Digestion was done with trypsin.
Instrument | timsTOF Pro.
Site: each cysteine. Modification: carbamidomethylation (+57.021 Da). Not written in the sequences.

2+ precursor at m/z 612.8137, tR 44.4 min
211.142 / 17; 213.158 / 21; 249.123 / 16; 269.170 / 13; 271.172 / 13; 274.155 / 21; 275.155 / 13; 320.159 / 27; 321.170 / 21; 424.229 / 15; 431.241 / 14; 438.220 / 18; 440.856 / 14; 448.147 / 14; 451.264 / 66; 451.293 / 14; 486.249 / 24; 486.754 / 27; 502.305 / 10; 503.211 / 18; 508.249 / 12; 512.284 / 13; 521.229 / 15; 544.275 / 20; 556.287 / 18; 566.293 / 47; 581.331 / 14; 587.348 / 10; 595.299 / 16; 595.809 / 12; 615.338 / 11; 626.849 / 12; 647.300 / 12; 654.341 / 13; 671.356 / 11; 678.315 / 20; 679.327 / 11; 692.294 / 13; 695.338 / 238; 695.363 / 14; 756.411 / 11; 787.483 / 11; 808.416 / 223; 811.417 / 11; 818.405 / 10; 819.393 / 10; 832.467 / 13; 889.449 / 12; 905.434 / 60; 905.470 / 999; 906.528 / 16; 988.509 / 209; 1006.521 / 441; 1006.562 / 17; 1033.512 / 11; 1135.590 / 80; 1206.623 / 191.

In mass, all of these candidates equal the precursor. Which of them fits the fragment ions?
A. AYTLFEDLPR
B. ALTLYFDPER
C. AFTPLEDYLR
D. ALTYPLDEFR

Choice C (AFTPLEDYLR). Tally of matched b and y ions: 0 for A, 0 for B, 7 for C and 0 for D.

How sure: 99%
What each peak is:
y7: 905.47
y8: 1006.52
y5: 695.34
y6: 808.42
y8-H2O: 988.51
y9-H2O: 1135.59
y3: 451.26
y4: 566.29
b3: 320.16
y5-NH3: 678.32
internal PL: 211.14
internal FT: 249.12
y2-NH3: 271.17
b5-H2O: 512.28